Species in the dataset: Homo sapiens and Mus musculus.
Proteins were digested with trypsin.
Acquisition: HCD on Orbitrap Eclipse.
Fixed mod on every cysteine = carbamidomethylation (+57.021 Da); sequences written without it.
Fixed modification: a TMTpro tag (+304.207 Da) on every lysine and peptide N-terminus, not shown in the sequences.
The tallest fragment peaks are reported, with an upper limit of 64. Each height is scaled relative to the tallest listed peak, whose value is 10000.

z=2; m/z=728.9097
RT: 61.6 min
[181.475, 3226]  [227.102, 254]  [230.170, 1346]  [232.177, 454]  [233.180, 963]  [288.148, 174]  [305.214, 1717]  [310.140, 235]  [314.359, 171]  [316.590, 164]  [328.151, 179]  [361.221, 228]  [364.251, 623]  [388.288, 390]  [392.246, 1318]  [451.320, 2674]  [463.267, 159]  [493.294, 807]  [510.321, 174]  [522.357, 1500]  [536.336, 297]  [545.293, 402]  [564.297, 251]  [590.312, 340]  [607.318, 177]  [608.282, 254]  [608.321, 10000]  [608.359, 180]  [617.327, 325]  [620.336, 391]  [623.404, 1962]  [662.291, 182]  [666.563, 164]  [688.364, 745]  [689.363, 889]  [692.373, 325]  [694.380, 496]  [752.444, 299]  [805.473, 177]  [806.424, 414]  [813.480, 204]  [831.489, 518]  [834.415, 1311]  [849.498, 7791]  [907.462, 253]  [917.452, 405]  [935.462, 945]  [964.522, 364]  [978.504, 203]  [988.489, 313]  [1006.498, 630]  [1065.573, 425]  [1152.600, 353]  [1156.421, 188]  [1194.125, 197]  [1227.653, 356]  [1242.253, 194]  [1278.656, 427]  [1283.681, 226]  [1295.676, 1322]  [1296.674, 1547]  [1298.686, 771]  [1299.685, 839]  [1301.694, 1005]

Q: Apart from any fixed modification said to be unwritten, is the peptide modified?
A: No, none to report.

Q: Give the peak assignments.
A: 451.320 [y1]; 522.357 [y2]; 623.404 [y3]; 752.444 [y4]; 849.498 [y5]; 964.522 [y6]; 1065.573 [y7]; 392.246 [b1]; 493.294 [b2]; 608.321 [b3]; 834.415 [b5]; 935.462 [b6]; 1006.498 [b7]; 831.489 [y5-H2O]; 590.312 [b3-H2O]; 917.452 [b6-H2O]; 988.489 [b7-H2O]; 364.251 [a1]; 806.424 [a5]; 907.462 [a6]; 978.504 [a7]; 227.102 [int(PE)]; 310.140 [int(PET-H2O)]; 328.151 [int(PET)]; 305.214 [tag ion]

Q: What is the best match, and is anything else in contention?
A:
* STDPETAK [very high, 99%]

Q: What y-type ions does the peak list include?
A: y1, y2, y3, y4, y5, y6 and y7.

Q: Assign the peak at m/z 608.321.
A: It is b3 at m/z 608.321: the first 3 residues (STD), charge 1+.

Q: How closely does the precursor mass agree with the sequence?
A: The theoretical m/z is 728.9106, which gives an error of -1.2 ppm.

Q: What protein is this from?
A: Protein PRRC2C (Prrc2c, Q3TLH4, Mus musculus), residues 2101 to 2108.